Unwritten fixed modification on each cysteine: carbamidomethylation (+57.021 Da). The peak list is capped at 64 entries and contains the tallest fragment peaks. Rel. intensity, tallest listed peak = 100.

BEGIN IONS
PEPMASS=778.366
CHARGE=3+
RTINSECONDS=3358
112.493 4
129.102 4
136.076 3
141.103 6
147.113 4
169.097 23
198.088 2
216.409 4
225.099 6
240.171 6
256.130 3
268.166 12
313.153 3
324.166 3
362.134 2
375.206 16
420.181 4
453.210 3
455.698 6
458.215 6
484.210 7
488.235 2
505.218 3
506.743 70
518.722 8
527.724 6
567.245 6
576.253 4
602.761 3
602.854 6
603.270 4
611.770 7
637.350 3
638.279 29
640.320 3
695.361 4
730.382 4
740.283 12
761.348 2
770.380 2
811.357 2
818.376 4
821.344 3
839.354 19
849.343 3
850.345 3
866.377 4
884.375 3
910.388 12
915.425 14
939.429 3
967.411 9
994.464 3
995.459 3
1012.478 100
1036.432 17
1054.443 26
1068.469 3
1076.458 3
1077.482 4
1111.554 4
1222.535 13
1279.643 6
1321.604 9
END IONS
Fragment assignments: 147.11 (y1), 375.21 (y3), 818.38 (y7), 915.43 (y8), 458.22 (y8^2), 1012.48 (y9), 506.74 (y9^2), 1111.55 (y10), 1279.64 (y12), 640.32 (y12^2), 225.10 (b2), 324.17 (b3), 453.21 (b4), 740.28 (b7), 839.35 (b8), 420.18 (b8^2), 910.39 (b9), 455.70 (b9^2), 967.41 (b10), 484.21 (b10^2), 1054.44 (b11), 527.72 (b11^2), 576.25 (b12^2), 1222.54 (b13), 611.77 (b13^2), 1321.60 (b14), 129.10 (y1-H2O), 994.46 (y9-H2O), 995.46 (y9-NH3), 821.34 (b8-H2O), 1036.43 (b11-H2O), 518.72 (b11-H2O^2), 567.25 (b12-H2O^2), 602.76 (b13-H2O^2), 811.36 (a8), 141.10 (internal-PA-CO), 169.10 (internal-PA), 256.13 (internal-SPA), 268.17 (internal-PAV), 313.15 (internal-AGSP), 638.28 (internal-PPAEQD)
Top hit: SHVEDGDVAGSPAVPPAEQDPMK, 0.99
Monoisotopic mass: 2332.0641 Da
Matched intensity: 87%
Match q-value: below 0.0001
Precursor neutral mass: 2332.076 Da
Residues whose order the peaks leave open: S1-H2, D5-D7, A17-D20, P21-M22

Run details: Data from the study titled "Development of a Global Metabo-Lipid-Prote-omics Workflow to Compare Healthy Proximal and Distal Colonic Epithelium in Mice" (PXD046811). Organism of origin: Mus musculus. Recorded for this sample: genotype: wild type; health: healthy. The protein sample was treated with trypsin for digestion. MS2 spectra: HCD, acquired on Q Exactive HF-X.